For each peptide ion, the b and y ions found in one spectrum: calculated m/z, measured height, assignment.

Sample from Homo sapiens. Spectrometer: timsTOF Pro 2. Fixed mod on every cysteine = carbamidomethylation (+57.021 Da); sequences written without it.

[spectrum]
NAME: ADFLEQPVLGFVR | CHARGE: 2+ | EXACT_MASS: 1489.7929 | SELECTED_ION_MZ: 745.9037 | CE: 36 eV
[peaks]
274.187   41% y2
334.140   52% b3
421.256   42% y3
447.224   41% b4
478.277   50% y4
576.266   16% b5
591.361   34% y5
690.430   27% y6
704.325   68% b6
787.482   100% y7
801.378   19% b7
900.446   15% b8
915.541   52% y8
1013.530   12% b9
1044.584   23% y9
1070.552   27% b10
1157.668   12% y10
1217.620   27% b11

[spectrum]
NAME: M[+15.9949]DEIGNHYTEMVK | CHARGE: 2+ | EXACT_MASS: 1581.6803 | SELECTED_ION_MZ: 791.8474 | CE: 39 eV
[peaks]
246.181   63% y2
392.112   79% b3
505.196   85% b4
506.264   56% y4
607.312   73% y5
676.261   83% b6
770.375   30% y6
813.320   36% b7
907.434   58% y7
976.383   38% b8
1021.477   39% y8
1077.431   35% b9
1078.499   100% y9
1191.583   20% y10
1206.473   25% b10
1320.625   27% y11
1337.514   39% b11
1436.582   23% b12

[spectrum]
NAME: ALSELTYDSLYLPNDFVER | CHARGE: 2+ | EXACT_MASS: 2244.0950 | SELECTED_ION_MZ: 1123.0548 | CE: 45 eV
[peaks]
401.203   9% b4
514.287   56% b5
550.298   67% y4
615.335   42% b6
665.325   30% y5
778.398   26% b7
779.368   8% y6
876.421   100% y7
893.425   48% b8
980.457   30% b9
989.505   84% y8
1093.541   31% b10
1152.568   52% y9
1256.604   36% b11
1265.652   37% y10
1352.684   16% y11
1369.689   29% b12
1467.711   27% y12

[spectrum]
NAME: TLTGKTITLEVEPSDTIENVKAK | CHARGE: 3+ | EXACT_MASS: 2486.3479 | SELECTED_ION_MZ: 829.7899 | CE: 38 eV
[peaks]
215.139   45% b2
218.150   38% y2
316.187   42% b3
408.745   82% b8^2+
451.769   35% y8^2+
465.287   72% b9^2+
501.303   47% b5
509.282   43% y9^2+
529.808   55% b10^2+
559.356   35% y5
579.342   59% b11^2+
601.325   67% y11^2+
602.351   7% b6
643.864   8% b12^2+
665.846   52% y12^2+
688.399   47% y6
715.380   55% y13^2+
715.435   27% b7
779.902   42% y14^2+
801.483   37% y7
816.483   83% b8
900.485   53% b17^2+
902.531   58% y8
929.567   53% b9
943.509   40% y17^2+
994.033   16% y18^2+
1017.557   35% y9
1058.609   74% b10
1086.592   94% y20^2+
1104.589   9% y10
1137.115   37% y21^2+
1157.678   16% b11
1171.129   30% b22^2+
1201.642   100% y11
1286.720   37% b12
1330.685   48% y12

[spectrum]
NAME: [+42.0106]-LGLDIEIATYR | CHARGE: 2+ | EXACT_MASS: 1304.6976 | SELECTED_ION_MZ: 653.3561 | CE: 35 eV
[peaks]
326.207   67% b3
439.230   69% y3
441.234   65% b4
510.267   86% y4
554.318   46% b5
623.351   85% y5
683.361   90% b6
752.394   100% y6
865.478   60% y7
867.482   78% b8
980.505   90% y8
1093.589   40% y9

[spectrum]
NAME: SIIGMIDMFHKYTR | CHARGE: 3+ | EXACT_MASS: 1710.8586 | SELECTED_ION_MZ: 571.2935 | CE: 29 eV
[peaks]
371.229   20% b4
426.230   12% y6^2+
439.230   44% y3
491.750   31% y7^2+
549.263   18% y8^2+
567.325   26% y4
605.805   39% y9^2+
671.326   37% y10^2+
699.836   34% y11^2+
704.384   22% y5
756.379   100% y12^2+
851.452   12% y6
982.493   12% y7
1097.520   10% y8
1210.604   18% y9
1341.644   8% y10

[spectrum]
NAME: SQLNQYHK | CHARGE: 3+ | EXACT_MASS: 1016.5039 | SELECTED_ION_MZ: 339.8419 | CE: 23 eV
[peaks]
216.098   96% b2
284.172   52% y2
329.182   53% b3
345.172   100% y5^2+
447.235   62% y3
575.294   49% y4
689.337   82% y5
802.421   46% y6

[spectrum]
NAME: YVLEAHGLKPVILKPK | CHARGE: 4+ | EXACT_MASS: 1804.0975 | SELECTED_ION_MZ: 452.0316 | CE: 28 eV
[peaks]
244.166   69% y2
372.261   47% y3
485.345   100% y4
598.429   70% y5
604.345   46% b11^2+
650.927   67% y12^2+
697.497   54% y6
713.362   28% b6
715.448   72% y13^2+
771.990   61% y14^2+
794.550   77% y7
922.645   62% y8
1092.750   24% y10

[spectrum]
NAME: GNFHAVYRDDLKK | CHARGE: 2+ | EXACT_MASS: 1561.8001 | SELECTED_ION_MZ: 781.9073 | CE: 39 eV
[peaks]
275.208   55% y2
388.292   100% y3
456.199   76% b4
503.319   33% y4
527.236   64% b5
618.346   70% y5
626.305   60% b6
774.447   15% y6
937.510   33% y7
1036.579   41% y8
1060.496   41% b9
1107.616   49% y9
1175.523   30% b10
1244.675   69% y10
1288.607   20% b11

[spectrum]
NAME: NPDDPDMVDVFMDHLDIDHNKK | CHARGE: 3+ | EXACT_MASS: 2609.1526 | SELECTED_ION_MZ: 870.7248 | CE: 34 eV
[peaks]
442.157   49% b4
526.310   50% y4
539.210   36% b5
560.299   93% y9^2+
641.337   24% y5
756.867   69% y12^2+
869.448   93% y7
871.363   91% b15^2+
913.449   21% y15^2+
978.969   62% y16^2+
982.532   100% y8
1036.482   46% y17^2+
1085.009   69% y18^2+
1142.522   59% y19^2+
1200.036   46% y20^2+

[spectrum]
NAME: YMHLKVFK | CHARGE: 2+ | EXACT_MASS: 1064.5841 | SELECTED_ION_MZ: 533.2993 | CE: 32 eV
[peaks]
294.181   39% y2
393.250   42% y3
432.170   89% b3
521.345   46% y4
545.254   100% b4
634.429   97% y5
673.349   5% b5
771.488   34% y6
772.417   26% b6
902.528   29% y7
919.486   30% b7

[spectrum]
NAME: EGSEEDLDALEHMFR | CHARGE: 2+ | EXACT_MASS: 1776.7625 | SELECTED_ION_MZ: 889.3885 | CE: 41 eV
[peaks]
274.103   47% b3
322.187   53% y2
403.146   94% b4
453.228   100% y3
532.189   48% b5
590.287   73% y4
647.216   72% b6
719.329   79% y5
760.300   67% b7
832.413   62% y6
875.326   63% b8
903.451   76% y7
946.364   56% b9
1018.477   90% y8
1059.448   52% b10
1131.562   31% y9
1188.490   60% b11
1246.589   38% y10
1325.549   78% b12
1375.631   84% y11
1456.590   56% b13
1504.674   63% y12

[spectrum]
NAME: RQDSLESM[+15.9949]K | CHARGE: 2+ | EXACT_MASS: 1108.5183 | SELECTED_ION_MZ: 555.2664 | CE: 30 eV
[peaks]
294.148   70% y2
381.180   84% y3
400.194   100% b3
487.226   67% b4
510.223   51% y4
600.310   57% b5
710.339   24% y6
729.353   91% b6
816.385   38% b7
953.424   46% y8
963.420   43% b8

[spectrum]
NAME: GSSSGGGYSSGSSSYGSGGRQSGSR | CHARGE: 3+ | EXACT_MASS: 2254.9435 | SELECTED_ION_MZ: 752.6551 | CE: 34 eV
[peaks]
319.125   26% b4
376.146   60% b5
433.168   41% b6
490.189   49% b7
643.298   66% y13^2+
653.253   27% b8
686.814   75% y14^2+
715.324   77% y15^2+
740.285   27% b9
758.840   63% y16^2+
802.356   50% y17^2+
827.317   34% b10
883.888   37% y18^2+
912.399   44% y19^2+
940.910   100% y20^2+
969.396   66% b22^2+
969.420   75% y21^2+
1012.936   42% y22^2+
1056.452   52% y23^2+